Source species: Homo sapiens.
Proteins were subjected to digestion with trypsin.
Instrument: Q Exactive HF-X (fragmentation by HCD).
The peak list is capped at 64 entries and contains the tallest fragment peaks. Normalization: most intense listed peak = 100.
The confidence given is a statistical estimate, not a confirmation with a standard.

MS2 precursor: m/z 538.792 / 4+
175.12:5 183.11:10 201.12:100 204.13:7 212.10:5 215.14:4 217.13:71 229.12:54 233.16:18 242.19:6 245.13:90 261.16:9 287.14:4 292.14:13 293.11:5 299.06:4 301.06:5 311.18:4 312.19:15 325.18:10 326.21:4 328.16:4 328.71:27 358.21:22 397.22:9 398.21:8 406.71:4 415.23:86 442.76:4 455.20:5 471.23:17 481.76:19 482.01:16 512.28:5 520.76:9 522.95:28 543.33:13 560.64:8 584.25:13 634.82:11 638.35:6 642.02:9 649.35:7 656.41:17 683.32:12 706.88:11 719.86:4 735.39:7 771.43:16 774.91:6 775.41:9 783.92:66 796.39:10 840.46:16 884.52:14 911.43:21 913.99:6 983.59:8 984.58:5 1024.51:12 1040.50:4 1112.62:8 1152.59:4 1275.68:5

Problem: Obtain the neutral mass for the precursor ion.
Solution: Evaluating 4 × (m/z − 1.00728) gives 2151.139 Da.

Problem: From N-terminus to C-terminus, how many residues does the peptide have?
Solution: 19 residues long.

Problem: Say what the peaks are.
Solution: 204.13 is y2+ +GK, 415.23 is y4+ +PN, 543.33 is y5+ +K, 656.41 is y6+ +L, 328.71 is y6++, 771.43 is y7+ +D, 884.52 is y8+ +L, 442.76 is y8++, 983.59 is y9+ +V, 1112.62 is y10+ +E, 1275.68 is y11+ +Y, 638.35 is y11++, 706.88 is y12++ +H, 735.39 is y13++ +G, 783.92 is y14++ +P, 522.95 is y14+++, 840.46 is y15++ +L, 560.64 is y15+++, 913.99 is y16++ +F, 642.02 is y17+++ +P, 481.76 is y17++++, 229.12 is b2+ +VE, 1040.50 is b9+, 520.76 is b9++, 634.82 is b11++ +EV, 397.22 is y4-H2O+, 398.21 is y4-NH3+, 774.91 is y14-H2O++, 775.41 is y14-NH3++, 201.12 is a2+, 212.10 is int(PN), 217.13 is int(PF-CO), 233.16 is int(FL-CO), 242.19 is int(LK), 245.13 is int(PF), 261.16 is int(FL), 292.14 is int(PGH), 293.11 is int(YE), 358.21 is int(PFL), 455.20 is int(PGHY), 512.28 is int(PFLPG), 584.25 is int(PGHYE), 649.35 is int(PFLPGH), 683.32 is int(PGHYEV), 482.01 is y17++++ M+1

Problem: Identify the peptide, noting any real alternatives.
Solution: VEPFLPGHYEVLDLKPNGK
Assignment confidence: 0.99